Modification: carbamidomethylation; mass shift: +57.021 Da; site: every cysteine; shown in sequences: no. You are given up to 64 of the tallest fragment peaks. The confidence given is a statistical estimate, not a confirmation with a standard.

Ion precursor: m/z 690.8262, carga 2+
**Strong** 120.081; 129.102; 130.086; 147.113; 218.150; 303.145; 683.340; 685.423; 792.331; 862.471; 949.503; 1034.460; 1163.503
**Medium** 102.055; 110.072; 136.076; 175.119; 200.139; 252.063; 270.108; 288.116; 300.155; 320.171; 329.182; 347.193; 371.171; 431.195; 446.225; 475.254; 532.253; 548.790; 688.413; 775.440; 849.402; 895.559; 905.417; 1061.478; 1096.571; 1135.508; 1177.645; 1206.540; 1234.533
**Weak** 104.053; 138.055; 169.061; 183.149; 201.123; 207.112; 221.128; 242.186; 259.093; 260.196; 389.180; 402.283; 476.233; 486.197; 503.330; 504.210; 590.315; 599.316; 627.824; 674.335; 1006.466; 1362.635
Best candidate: YRPDMELEEAK
Conf.: 99%
Modified residues: none
Calculated mass: 1379.6391 Da
Mass error: -0.9 ppm
Share of listed intensity explained: 59%
Cleavages seen: 7 of 10
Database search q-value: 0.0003
Observed mass: 1379.638 Da
Order taken from the database: Y1-R2, P3-D4, M5-E6
Labelled peaks: 147.113 -> y1, 218.150 -> y2, 347.193 -> y3, 476.233 -> y4, 849.402 -> y7, 1061.478 -> y9, 320.171 -> b2, 532.253 -> b4, 792.331 -> b6, 905.417 -> b7, 1034.460 -> b8, 1163.503 -> b9, 1234.533 -> b10, 129.102 -> y1-H2O, 130.086 -> y1-NH3, 200.139 -> y2-H2O, 201.123 -> y2-NH3, 329.182 -> y3-H2O, 303.145 -> b2-NH3, 1006.466 -> a8, 1135.508 -> a9, 1206.540 -> a10, 259.093 -> int EE, 102.055 -> imm E, 104.053 -> imm M, 136.076 -> imm Y

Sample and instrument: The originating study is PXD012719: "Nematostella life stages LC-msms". Biological source: Nematostella vectensis. Proteolysis: trypsin. Measurements were performed with Q Exactive as the instrument. These are deconvoluted peaks, so an ion of higher charge, the precursor included, can appear at its 1+ m/z.